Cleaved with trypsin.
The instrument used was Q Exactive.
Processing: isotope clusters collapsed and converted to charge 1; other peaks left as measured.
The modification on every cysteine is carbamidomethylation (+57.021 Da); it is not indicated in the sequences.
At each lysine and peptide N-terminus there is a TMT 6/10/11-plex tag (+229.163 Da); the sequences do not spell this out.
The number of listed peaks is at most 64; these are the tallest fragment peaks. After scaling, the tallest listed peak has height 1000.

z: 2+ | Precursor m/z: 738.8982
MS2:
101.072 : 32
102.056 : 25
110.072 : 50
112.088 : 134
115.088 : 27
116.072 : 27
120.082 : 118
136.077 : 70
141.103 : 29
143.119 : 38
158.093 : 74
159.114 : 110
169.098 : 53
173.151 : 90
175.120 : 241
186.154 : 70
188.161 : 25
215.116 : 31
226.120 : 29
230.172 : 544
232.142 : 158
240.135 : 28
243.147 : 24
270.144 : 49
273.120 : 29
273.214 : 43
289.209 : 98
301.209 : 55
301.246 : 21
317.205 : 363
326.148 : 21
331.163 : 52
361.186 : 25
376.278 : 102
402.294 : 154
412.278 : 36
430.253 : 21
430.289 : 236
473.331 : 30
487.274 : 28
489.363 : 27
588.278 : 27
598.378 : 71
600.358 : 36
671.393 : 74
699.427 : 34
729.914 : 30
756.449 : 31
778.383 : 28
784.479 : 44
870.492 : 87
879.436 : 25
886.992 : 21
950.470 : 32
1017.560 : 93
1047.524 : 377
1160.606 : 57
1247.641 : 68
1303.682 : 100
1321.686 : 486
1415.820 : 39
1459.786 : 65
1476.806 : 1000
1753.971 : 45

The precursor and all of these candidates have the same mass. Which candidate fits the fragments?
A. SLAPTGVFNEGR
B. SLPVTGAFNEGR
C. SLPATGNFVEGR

Choice C, SLPATGNFVEGR.

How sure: strong
Marked peaks: E immonium (102.056), R-NH3 immonium (112.088), F immonium (120.082), y1-NH3+ (158.093), y1+ (175.120), y2-NH3+ (215.116), whole tag (230.172), y2+ (232.142), PAT internal (270.144), TGN internal (273.120), a1+ (289.209), b1+ (317.205), y3+ (361.186), a2+ (402.294), b2-H2O+ (412.278), b2+ (430.289), PATGNF internal (588.278), b4+ (598.378), b5+ (699.427), b6+ (756.449), y7+ (778.383), b7+ (870.492), y8+ (879.436), y9+ (950.470), b8+ (1017.560), y10+ (1047.524), y11+ (1160.606), parent+ (1476.806)